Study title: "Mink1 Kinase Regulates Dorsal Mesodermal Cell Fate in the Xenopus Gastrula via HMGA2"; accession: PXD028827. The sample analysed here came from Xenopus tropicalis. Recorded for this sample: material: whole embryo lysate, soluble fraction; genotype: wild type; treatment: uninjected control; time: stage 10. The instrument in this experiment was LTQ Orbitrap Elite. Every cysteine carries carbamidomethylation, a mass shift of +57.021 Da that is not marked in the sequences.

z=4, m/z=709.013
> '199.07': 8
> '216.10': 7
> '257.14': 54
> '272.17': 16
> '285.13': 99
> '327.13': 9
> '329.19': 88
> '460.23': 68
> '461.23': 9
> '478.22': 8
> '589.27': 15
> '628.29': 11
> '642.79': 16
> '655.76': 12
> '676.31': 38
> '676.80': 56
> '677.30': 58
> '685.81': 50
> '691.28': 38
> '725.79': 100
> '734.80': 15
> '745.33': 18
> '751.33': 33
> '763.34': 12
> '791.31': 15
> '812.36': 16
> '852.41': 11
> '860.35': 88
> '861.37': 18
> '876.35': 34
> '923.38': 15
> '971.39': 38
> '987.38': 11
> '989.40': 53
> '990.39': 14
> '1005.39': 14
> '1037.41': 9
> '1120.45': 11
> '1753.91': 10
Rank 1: HFES[Phospho]TGRASAEGASMM[Oxidation]EDS[Phospho]SEMGPR
Assignment confidence: probable, 85%
Other contenders: something else (unlikely, 15%)
Modified residues: phosphorylation on S4, oxidation on M16 and phosphorylation on S19
Formula: C105H167N33O49P2S3
Backbone bonds with an ion: 9 of 24
Peak assignments: {"b14-H2O++": 725.79, "b2": 285.13, "y8-H3PO4": 860.35, "y3": 329.19, "y4": 460.23, "a2": 257.14, "y9-H3PO4": 989.40, "b14-H3PO4++": 685.81, "y6": 676.31, "b13++": 691.28, "b15-H3PO4++": 751.33, "y7-H3PO4": 745.33, "y2": 272.17, "b14++": 734.80, "y5": 589.27, "b15-H2O++": 791.31, "y9-H3PO4 iso1": 990.39, "b12++": 655.76, "y4 iso1": 461.23, "b9-H3PO4++": 478.22, "int GAS": 216.10}